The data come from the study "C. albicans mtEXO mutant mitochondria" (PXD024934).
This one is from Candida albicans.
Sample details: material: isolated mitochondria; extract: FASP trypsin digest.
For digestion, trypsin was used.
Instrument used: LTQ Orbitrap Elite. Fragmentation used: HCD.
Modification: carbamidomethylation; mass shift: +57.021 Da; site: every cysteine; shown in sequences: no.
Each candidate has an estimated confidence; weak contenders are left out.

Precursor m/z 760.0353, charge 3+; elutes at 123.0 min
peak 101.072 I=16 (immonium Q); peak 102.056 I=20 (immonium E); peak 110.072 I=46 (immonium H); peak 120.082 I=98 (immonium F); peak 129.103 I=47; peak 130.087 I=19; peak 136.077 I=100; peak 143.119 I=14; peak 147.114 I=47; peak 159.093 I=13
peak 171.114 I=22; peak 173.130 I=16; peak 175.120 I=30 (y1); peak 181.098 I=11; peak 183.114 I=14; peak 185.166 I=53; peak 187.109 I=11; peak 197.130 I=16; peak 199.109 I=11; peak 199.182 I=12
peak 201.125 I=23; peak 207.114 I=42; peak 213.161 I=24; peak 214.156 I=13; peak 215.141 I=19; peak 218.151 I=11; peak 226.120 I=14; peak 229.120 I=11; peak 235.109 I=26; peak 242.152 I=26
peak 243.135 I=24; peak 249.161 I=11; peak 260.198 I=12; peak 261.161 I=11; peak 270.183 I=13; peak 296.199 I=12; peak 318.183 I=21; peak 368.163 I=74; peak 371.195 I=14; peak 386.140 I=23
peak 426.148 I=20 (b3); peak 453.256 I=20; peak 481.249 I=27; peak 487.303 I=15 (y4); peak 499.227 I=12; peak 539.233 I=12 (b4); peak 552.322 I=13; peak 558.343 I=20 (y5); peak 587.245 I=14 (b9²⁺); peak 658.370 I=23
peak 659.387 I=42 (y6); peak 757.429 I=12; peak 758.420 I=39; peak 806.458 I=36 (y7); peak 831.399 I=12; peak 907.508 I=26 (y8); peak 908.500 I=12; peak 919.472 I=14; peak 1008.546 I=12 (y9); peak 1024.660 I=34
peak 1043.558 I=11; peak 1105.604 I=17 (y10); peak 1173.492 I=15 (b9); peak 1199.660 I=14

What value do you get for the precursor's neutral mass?
The value is 2277.084 Da, the product of (m/z − 1.00728) and 3.

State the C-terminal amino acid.
R (arginine).

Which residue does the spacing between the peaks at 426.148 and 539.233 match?
A residue mass of 113.084, that of leucine or isoleucine (L/I), matches the observed gap of 113.085.

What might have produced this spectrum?
(ac)-MDHLKEDFDPTTFTAAQLR 0.99

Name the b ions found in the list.
b3, b4 and b9.

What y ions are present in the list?
y1, y4, y5, y6, y7, y8, y9 and y10.

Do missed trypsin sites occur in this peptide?
Yes: after K5 (1 in all).